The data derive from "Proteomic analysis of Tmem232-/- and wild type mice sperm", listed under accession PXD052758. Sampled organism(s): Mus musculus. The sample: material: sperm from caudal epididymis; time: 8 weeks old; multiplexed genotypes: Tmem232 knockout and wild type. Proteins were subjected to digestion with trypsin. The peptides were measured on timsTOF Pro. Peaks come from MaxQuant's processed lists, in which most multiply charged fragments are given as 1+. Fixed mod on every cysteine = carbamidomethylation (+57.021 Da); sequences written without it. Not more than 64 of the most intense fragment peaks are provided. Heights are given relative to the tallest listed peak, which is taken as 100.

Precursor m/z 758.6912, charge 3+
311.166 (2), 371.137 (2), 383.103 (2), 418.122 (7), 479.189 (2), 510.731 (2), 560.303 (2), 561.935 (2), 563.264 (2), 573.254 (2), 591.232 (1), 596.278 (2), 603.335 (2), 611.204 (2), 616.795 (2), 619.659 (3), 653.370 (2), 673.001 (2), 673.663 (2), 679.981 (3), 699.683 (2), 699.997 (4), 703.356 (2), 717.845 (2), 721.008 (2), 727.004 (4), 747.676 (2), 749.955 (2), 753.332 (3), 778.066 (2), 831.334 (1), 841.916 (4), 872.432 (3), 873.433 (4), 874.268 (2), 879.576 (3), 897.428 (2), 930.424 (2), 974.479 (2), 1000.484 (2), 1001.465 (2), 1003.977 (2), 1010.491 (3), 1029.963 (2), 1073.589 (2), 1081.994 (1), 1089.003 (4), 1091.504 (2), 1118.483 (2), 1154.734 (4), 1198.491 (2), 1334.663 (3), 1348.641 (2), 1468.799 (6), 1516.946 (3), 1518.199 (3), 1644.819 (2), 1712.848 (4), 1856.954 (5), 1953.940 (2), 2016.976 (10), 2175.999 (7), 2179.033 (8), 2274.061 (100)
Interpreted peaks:
- 653.370: y10^2
- 1468.799: y11 +Y
- 872.432: y13^2 +CD
- 1856.954: y14 +L
- 2016.976: y15 +C
- 1089.003: y16^2 +C
- 418.122: b3 +PCC
- 1000.484: y15-NH3^2
- 2274.061: parent
Proposed peptide: PCCLCDYKLYCLRPSLR, 80%; alternatively something else, 20%